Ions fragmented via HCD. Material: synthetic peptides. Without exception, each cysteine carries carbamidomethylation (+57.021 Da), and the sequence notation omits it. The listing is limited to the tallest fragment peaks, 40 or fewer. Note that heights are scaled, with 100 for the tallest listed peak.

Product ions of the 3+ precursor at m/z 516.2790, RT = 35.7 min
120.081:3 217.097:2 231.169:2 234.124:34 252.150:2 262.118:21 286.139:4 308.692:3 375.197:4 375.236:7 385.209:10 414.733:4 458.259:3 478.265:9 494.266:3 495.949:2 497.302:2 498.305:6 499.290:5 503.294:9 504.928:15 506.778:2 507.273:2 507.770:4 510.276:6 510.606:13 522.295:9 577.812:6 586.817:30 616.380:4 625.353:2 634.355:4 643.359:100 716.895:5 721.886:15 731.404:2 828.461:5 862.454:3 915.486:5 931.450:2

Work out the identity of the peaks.
375.24 = y3, 503.29 = y4, 252.15 = y4++, 616.38 = y5, 308.69 = y5++, 731.40 = y6, 828.46 = y7, 414.73 = y7++, 915.49 = y8, 522.30 = y9++, 586.82 = y10++, 643.36 = y11++, 716.90 = y12++, 478.27 = y12+++, 262.12 = b2, 931.45 = b8, 577.81 = y10-H2O++, 634.36 = y11-H2O++, 234.12 = a2, 510.28 = p-H2O+++, 510.61 = p-NH3+++, 458.26 = internal-LEKS, 120.08 = imm. F

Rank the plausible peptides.
- NFLEKSPDLQSLR	99%